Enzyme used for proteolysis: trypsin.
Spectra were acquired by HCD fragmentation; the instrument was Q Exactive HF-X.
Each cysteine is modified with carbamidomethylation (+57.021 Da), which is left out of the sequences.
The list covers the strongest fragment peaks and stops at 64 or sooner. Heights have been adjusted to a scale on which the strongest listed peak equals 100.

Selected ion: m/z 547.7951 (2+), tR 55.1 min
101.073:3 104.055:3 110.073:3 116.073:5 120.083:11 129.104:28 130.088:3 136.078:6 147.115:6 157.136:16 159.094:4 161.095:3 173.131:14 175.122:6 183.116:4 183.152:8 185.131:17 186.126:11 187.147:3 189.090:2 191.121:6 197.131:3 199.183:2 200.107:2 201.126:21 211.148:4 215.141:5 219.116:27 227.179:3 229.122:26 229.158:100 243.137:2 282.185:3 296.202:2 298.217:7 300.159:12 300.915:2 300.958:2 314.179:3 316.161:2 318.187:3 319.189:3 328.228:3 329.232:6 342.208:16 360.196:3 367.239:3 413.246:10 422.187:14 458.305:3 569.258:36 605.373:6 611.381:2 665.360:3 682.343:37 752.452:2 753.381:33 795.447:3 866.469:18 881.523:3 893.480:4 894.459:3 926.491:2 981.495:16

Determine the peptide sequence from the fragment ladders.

For the precursor at m/z 547.7951 in charge state 2+, the neutral mass is 1093.576 Da.

For the y series, read from the C-terminus and start from water plus a proton (19.018):
y1 175.122: +156.104 = R
y3 422.187: +247.065 = a gap that fits C(+57.02) + S (order open)
y4 569.258: +147.071 = F
y5 682.343: +113.085 = L/I
y6 753.381: +71.038 = A
y7 866.469: +113.088 = L/I
y8 981.495: +115.026 = D
From the final y ion to the whole peptide (MH+): 113.09 = L/I

b series, reading in from the N-terminus, initial value a proton (1.007):
b2 229.122: +228.115 = a gap that fits D + L/I, or E + V (order open)
b3 342.208: +113.086 = L/I
b4 413.246: +71.038 = A

Together the steps give LDLALF[247.065 Da]R, with each open stretch written as its mass. Any L could be I.

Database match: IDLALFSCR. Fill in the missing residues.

SC[+57.0215] accounts for the 247.065 gap (calc. 247.063).
Total: 1093.559 Da calculated, 1093.576 Da from the precursor.

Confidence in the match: very strong, 99%
Marked peaks: 175.12 y1, 422.19 y3, 569.26 y4, 682.34 y5, 753.38 y6, 866.47 y7, 981.50 y8, 229.12 b2, 342.21 b3, 413.25 b4, 201.13 a2, 298.22 int LAL, 300.16 int DLA, 120.08 imm F